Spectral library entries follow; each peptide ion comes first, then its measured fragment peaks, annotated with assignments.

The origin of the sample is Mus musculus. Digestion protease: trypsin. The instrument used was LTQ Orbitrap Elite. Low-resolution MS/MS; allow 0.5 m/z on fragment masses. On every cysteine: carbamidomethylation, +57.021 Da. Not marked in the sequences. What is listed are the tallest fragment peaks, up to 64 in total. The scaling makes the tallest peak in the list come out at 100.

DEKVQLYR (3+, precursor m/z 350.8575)
119.99 4
129.00 4
173.04 5
175.11 4 y1
181.05 4
188.03 4
190.07 9
199.61 4
217.04 15 a2
222.55 7
233.17 25
234.16 7
245.03 14 b2
260.55 4
261.20 31
262.17 14
270.22 5
278.19 13
281.16 6
281.99 4
283.40 4
286.68 4
290.12 3
291.96 12
300.63 7
305.20 8
306.18 4
314.57 4
316.91 5
319.47 8
323.09 4
323.83 11
325.13 28
329.37 21
330.91 9
332.18 6
333.63 34
335.10 18
337.54 11
338.22 39 y2
339.31 50
341.06 6
342.16 68
343.07 4
344.93 4
360.33 4
374.18 4
375.24 18
376.38 4
394.27 7
395.21 9
403.91 100 y6++
418.37 7
439.24 62
440.22 17
451.29 24 y3
452.26 5 y3 M+1
468.31 8
472.44 4
487.44 4
511.31 13
561.33 4
562.33 5
600.39 3 b5
How sure: high

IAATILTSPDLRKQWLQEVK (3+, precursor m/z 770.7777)
339.30 4
357.11 4
424.40 4
442.43 3
452.26 6 b5-H2O
470.23 5 b5
542.17 3
565.35 5 b6-H2O
614.93 3
640.75 9
656.19 3
663.78 7
664.56 44 y10++
665.64 3
666.41 3
684.49 6 b7
686.13 7
697.54 7
703.34 7
703.97 4
708.79 3
709.61 27 y18+++
713.66 3
721.36 3
727.27 5
733.38 14 y19+++
735.42 3
740.35 3
743.45 3
744.21 3
744.95 3
749.85 4
751.01 40
752.37 6
753.52 12 b8-H2O
754.69 6 b8-H2O M+1
755.66 5
756.56 5
758.71 12
759.57 7
761.82 7
814.26 24 y13++
819.36 3
831.28 3
832.52 3
837.62 4
848.45 3
856.65 3
864.85 59 y14++
892.74 5
893.53 4
912.25 7
917.25 6
921.42 100 y15++
965.99 4
977.34 3
978.16 35
1013.00 10
1028.49 26 y17++
1033.68 10
1055.28 8
1063.85 20 y18++
1064.66 7
1099.14 3 y19++
How sure: high

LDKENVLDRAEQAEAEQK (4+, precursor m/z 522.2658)
201.10 8
336.34 26
350.26 13
393.03 15
406.84 8 b7++
415.34 10
422.28 21
457.78 16
462.28 16
463.57 17
471.42 34 b12+++
475.34 29 y4
476.34 12 y4 M+1
486.21 8 b4
493.29 8 y9-H2O++
494.38 8
495.46 42
496.58 11
498.72 11
499.64 8
501.21 11
504.31 21
505.45 10
506.45 15
507.55 9
509.36 9
510.41 22
511.45 8
513.41 81
572.46 11
575.59 9
580.42 10 y10++
583.56 8 b5-NH3
586.15 9
600.34 12 b5
601.47 7
604.48 28 y5
607.85 18
620.25 23
628.51 10
629.53 39
633.49 7 b11-H2O++
634.35 9
638.09 78 y11++
639.83 19
642.57 27 b11++
651.19 10
652.89 24
658.57 77 y17+++
665.78 55
675.41 15 y6
676.34 7 y6 M+1
681.52 14 b6-H2O
686.05 17
694.63 100 y12++
698.21 9
699.53 24 b6
706.67 45 b12++
709.31 21
713.97 17
730.73 35
742.15 32 b13++
806.67 14 b14++
843.60 11
How sure: high